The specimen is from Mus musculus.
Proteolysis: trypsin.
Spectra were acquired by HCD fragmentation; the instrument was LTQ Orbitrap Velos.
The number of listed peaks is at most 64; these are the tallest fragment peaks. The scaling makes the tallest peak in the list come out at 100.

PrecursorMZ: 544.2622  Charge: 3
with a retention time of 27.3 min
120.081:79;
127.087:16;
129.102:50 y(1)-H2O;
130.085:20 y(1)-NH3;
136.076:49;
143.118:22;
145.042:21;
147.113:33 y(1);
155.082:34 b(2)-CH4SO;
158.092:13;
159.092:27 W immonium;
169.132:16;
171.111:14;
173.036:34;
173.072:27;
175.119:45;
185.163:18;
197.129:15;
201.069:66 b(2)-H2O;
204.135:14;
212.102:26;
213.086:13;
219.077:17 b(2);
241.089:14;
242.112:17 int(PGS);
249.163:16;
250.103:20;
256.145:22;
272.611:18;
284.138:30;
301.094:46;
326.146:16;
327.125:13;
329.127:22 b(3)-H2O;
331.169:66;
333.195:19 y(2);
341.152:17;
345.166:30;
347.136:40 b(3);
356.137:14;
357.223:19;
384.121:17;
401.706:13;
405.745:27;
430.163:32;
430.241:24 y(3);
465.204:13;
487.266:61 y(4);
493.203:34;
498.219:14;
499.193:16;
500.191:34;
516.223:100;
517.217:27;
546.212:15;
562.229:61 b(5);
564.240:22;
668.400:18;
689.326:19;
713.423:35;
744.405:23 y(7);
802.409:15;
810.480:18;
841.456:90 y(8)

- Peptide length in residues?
  Residues: 15.

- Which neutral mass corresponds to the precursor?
  1629.765 Da, which is the difference m/z − 1.00728 multiplied by 3.

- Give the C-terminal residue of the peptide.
  K = lysine.

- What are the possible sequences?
  M(+15.99)AQTNPMPGSLGPWK [0.99]